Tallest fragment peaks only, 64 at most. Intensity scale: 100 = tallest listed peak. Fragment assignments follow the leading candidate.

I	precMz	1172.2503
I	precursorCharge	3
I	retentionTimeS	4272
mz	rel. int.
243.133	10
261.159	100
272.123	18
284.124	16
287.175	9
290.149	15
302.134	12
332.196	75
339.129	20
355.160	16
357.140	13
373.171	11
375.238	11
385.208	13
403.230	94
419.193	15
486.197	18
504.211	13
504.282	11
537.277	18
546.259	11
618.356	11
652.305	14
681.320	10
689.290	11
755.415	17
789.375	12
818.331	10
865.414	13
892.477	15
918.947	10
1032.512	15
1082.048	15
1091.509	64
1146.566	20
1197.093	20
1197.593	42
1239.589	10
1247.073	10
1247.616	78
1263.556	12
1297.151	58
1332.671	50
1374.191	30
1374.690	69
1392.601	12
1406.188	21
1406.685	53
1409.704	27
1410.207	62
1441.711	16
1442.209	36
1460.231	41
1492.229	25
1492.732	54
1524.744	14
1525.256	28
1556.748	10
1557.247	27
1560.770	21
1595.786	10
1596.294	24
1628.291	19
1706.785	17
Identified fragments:
* 681.32 = y5
* 918.95 = y15^2
* 1032.51 = y17^2 +VQ
* 1082.05 = y18^2 +V
* 1146.57 = y19^2 +E
* 1197.09 = y20^2 +T
* 1247.62 = y21^2 +T
* 1297.15 = y22^2 +V
* 1332.67 = y23^2 +A
* 1406.19 = y24^2 +M[+15.9949]
* 1441.71 = y25^2 +A
* 1492.23 = y26^2 +T
* 261.16 = b2 +LF
* 332.20 = b3 +A
* 403.23 = b4 +A
* 1556.75 = b28^2
* 1706.79 = y14-17
* 1374.19 = y24-64^2
* 1409.70 = y25-64^2
* 1460.23 = y26-64^2
* 375.24 = a4
* 272.12 = int. AAE
* 284.12 = int. AET-18
* 290.15 = int. FAA
* 302.13 = int. AET
* 373.17 = int. AAET
* 419.19 = int. FAAE
* 1197.59 = y20^2 isotope
* 1374.69 = y24-64^2 isotope
* 1406.69 = y24^2 isotope
* 1410.21 = y25-64^2 isotope
* 1442.21 = y25^2 isotope
* 1492.73 = y26^2 isotope
* 1557.25 = b28^2 isotope
Plausible peptides:
1. LFAAETAM[+15.9949]AVTTEVVQLFGGYGYIREYDVER, confident
PTMs: oxidation on M8
Elemental formula: C159H240N38O50S
Monoisotopic mass: 3513.7126 Da
Share of listed intensity explained: 71%
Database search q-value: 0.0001
Precursor neutral mass: 3513.729 Da
Order taken from the database: L1-F2, V15-Q16, L17-E26, Y27-D28, V29-R31

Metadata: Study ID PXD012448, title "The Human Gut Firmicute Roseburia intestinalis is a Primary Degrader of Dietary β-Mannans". The biological material was derived from Roseburia intestinalis L1-82. The protease used was trypsin. MS instrument: Q Exactive | fragmentation: HCD.